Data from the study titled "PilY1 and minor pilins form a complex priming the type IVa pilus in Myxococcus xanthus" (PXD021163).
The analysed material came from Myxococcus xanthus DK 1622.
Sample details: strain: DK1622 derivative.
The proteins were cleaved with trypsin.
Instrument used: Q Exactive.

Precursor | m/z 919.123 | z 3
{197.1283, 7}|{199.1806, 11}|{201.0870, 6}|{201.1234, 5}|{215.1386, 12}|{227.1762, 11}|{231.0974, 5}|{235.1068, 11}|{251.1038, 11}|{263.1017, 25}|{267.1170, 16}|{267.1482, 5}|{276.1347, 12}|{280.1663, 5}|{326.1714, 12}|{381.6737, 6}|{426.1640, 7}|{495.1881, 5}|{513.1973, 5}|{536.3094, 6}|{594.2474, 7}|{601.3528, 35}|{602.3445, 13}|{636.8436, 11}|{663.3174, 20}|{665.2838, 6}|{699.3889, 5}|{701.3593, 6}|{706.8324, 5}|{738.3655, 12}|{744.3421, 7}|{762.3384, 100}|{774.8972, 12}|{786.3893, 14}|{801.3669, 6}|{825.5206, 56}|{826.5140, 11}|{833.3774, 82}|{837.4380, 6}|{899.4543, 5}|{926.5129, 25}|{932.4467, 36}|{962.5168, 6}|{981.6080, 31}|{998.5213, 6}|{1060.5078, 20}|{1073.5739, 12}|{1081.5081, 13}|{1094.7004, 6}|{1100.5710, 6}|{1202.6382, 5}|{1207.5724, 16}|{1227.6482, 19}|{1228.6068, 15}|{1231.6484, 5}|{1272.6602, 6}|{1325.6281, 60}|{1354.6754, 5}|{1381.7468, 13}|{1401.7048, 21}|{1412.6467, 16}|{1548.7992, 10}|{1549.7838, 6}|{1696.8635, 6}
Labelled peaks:
m/z 594.25: y5
m/z 665.28: y6
m/z 762.34: y7
m/z 381.67: y7^2
m/z 833.38: y8
m/z 932.45: y9
m/z 1060.51: y10
m/z 1207.57: y11
m/z 601.35: b5
m/z 926.51: b8
m/z 1073.57: b9
m/z 1272.66: b11
m/z 636.84: b11^2
m/z 1401.70: b12
m/z 701.36: b12^2
m/z 1548.80: b13
m/z 774.90: b13^2
m/z 201.09: int(AE)
m/z 276.13: int(FQ)
m/z 326.17: int(PLD)
Peptide call: RAPYLPLDFQAEFFQVAPAGMC(cam)AR 0.99
Modifications: carbamidomethylation on C22 | Formula: C126H187N33O33S2 | Matched intensity: 46% | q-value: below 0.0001 | Protein: DUF2169 domain-containing protein (MXAN_2096, Q1DAJ9) | Location: 228-251 | Protein's organism: Myxococcus xanthus
Probably mixed in: FDYSPFDEVSDFLEK (2+), giving b2 263.10, b3 426.16, b4 513.20, y4 536.31, y6 738.37, y7 837.44, y9 1081.51, y11 1325.63